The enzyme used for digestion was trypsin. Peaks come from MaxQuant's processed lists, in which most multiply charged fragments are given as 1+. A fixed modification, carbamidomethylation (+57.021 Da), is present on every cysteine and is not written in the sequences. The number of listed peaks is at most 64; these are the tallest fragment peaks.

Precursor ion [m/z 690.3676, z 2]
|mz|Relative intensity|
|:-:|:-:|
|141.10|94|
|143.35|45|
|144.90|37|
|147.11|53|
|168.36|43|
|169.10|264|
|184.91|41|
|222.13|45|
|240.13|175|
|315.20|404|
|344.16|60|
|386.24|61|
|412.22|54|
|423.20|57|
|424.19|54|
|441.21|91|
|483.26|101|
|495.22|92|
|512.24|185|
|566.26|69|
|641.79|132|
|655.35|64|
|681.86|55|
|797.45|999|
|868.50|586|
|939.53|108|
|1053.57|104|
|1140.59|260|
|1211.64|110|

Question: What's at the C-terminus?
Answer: It is lysine (K).

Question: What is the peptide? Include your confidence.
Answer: APASNAAPAATAAPAK
Confidence in the match: very strong
Close rivals: none

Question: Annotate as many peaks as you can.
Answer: {"a2": 141.10, "y1": 147.11, "b2": 169.10, "b3-H2O": 222.13, "b3": 240.13, "y3": 315.20, "internal-ASNA": 344.16, "y4": 386.24, "internal-PAATA": 412.22, "b5-H2O": 423.20, "b5-NH3": 424.19, "b5": 441.21, "internal-PAATAA": 483.26, "b6-NH3": 495.22, "b6": 512.24, "b7-NH3": 566.26, "precursor-NH3^2": 681.86, "y9": 797.45, "y10": 868.50, "y11": 939.53, "y12": 1053.57, "y13": 1140.59, "y14": 1211.64}

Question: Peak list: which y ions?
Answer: y1, y3, y4, y9, y10, y11, y12, y13 and y14.

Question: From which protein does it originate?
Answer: Probable elongation factor 1-delta isoform X1 (LOC113496314, A0A7E5VSF0, Trichoplusia ni), residues 122 to 137.

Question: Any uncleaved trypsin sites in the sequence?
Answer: No, none.

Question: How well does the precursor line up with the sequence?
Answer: Against the calculated m/z of 690.3675, the error is +0.1 ppm.